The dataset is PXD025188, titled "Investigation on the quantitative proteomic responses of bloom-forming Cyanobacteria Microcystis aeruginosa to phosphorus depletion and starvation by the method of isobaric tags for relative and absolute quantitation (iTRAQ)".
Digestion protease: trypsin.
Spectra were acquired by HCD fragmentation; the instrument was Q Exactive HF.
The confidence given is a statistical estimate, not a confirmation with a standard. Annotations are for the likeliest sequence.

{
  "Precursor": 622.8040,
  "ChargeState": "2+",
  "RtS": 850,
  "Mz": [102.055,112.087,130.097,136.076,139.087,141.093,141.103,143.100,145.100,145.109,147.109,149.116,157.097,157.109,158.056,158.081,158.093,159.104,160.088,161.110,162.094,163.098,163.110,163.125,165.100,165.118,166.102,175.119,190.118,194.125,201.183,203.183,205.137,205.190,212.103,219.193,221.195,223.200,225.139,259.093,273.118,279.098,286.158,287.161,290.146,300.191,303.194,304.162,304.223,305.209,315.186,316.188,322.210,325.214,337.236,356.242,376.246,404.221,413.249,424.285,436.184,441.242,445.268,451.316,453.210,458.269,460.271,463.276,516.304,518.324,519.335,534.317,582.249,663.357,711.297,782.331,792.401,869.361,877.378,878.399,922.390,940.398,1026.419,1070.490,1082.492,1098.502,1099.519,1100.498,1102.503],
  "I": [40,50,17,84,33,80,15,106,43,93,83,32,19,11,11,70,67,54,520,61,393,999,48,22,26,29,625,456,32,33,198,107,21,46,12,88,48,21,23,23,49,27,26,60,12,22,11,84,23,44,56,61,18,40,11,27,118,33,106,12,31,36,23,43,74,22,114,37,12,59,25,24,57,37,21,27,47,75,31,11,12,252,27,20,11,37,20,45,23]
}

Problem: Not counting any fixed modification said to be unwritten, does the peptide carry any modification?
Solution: Yes. What should be reported: an iTRAQ 8-plex tag on the N-terminus.

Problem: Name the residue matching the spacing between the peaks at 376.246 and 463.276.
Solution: A gap of 87.030 fits serine (S), residue mass 87.032.

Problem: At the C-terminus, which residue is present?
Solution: Residue: arginine (R).

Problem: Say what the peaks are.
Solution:
175.119,y1 +R
290.146,y2 +D
453.210,y3 +Y
582.249,y4 +E
711.297,y5 +E
782.331,y6 +A
869.361,y7 +S
376.246,b1 +(itraq8)-A
463.276,b2 +S
534.317,b3 +A
663.357,b4 +E
792.401,b5 +E
1070.490,b7 +YD
157.109,y1-H2O
158.093,y1-NH3
273.118,y2-NH3
436.184,y3-NH3
445.268,b2-H2O
516.304,b3-H2O
102.055,immonium E
112.087,immonium R-NH3
136.076,immonium Y

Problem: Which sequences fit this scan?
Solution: (itraq8)-ASAEEYDR
Confidence: 0.99

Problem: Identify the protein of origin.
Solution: DUF3782 domain-containing protein (MAE_37030, B0JNU5), residues 16 to 23.

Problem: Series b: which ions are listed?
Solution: b1, b2, b3, b4, b5 and b7.